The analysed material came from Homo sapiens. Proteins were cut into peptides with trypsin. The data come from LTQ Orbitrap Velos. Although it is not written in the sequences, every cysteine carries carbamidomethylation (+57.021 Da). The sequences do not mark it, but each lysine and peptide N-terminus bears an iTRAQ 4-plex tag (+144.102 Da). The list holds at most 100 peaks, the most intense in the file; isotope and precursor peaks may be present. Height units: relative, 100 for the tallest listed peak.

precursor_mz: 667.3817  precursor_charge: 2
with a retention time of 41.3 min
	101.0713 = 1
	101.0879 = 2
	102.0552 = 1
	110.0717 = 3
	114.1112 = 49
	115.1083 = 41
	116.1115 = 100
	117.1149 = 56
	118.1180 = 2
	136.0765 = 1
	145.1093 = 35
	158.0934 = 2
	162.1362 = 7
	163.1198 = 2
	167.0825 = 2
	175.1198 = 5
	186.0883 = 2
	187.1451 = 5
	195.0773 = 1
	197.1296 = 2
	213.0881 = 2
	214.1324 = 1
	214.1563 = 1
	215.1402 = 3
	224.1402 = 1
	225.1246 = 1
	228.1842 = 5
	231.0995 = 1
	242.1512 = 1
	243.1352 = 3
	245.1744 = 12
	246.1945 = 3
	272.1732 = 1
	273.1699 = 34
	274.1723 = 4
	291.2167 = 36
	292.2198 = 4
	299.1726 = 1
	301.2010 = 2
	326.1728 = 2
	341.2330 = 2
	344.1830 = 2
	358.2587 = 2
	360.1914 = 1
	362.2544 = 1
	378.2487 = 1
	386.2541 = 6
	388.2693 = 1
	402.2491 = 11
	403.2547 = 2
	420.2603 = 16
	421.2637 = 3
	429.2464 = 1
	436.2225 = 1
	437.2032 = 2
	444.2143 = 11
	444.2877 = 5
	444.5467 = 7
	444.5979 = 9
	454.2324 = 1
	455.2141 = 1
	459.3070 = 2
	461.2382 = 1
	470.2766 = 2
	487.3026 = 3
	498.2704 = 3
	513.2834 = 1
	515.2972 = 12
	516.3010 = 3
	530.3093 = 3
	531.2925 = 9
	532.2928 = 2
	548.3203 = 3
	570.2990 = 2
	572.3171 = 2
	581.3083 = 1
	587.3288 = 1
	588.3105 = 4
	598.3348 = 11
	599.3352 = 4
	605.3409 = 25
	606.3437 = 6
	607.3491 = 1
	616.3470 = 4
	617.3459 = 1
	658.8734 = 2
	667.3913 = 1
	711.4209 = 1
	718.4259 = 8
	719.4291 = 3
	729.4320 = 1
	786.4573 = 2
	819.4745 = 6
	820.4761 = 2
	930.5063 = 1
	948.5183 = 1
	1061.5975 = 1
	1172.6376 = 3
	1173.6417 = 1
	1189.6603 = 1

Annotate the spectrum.
reporter 116.11
reporter 117.11
reporter 114.11
reporter 115.11
y(1) 291.22
intact tag 145.11
b(1) 273.17
y(4) 605.34
y(2) 420.26
a(1) 245.17
b(3) 515.30
b(4)-H2O 598.33
y(2)-H2O 402.25
y(5) 718.43
b(2) 386.25
y(4) isotope 606.34
y(6) 819.47
int(TL-CO) 187.15
b(4) 616.35
y(1) isotope 292.22
b(1) isotope 274.17
b(4)-H2O isotope 599.34
y(4)-NH3 588.31
a(3) 487.30
int(TL) 215.14
y(3)-H2O 530.31
y(3) 548.32
b(3) isotope 516.30
y(2) isotope 421.26
b(3)-NH3 498.27
y(5) isotope 719.43
int(LE) 243.14
int(LET-H2O) 326.17
y(6) isotope 820.48
int(ET-H2O) 213.09
int(TL-H2O) 197.13
int(GQ) 186.09
y(2)-H2O isotope 403.25
int(LET) 344.18
a(2) 358.26
reporter isotope 118.12
b(6) 786.46
precursor-NH3++ 658.87
int(GQ-CO) 158.09
b(4) isotope 617.35
b(5)-H2O 711.42
immonium E 102.06
b(5) 729.43
int(LE-H2O) 225.12
y(7) 948.52
y(4) 2nd isotope 607.35
y(8) 1061.60
y(4)-H2O 587.33
precursor++ 667.39
immonium Q 101.07
int(LGQ) 299.17
y(7)-H2O 930.51
int(ET) 231.10

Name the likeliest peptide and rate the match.
QLETLGQEK
Confidence in the match: confident

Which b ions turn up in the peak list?
b1, b2, b3, b4, b5 and b6.